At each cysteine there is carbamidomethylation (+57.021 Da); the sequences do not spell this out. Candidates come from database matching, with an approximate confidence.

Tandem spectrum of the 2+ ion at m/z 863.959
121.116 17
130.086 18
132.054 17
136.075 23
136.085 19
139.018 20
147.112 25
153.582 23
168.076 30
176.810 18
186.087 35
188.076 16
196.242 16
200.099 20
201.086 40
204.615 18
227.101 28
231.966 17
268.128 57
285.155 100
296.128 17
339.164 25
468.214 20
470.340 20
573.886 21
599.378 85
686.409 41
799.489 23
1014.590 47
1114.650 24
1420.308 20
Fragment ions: y1 (147.112), y5 (599.378), y6 (686.409), y7 (799.489), y9 (1014.590), b2 (186.087), b3 (285.155), y1-17 (130.086), b2-18 (168.076), b3-17 (268.128), b4-17 (339.164), b5-17 (468.214), internal-AE (201.086), internal-PE (227.101)
Peptide: QGVAEEVSQLSPELLK - fairly high, 90%
Modified residues: none | Molecular formula: C75H127N19O27 | Monoisotopic mass: 1725.9149 Da | Intensity explained: 64% | Cleavages seen: 7 of 15 | Protein: Phenylalanine--tRNA ligase alpha subunit (pheS, A0A0K2G826) | Position in protein: 218-233 | Precursor neutral mass: 1725.903 Da | Residues whose order the peaks leave open: Q1-G2, A4-V7, S8-Q9, P12-L15

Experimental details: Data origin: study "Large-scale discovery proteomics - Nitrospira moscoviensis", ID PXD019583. The sample analysed here came from Nitrospira moscoviensis. Enzyme used for proteolysis: trypsin. The mass spectrometer was Q Exactive.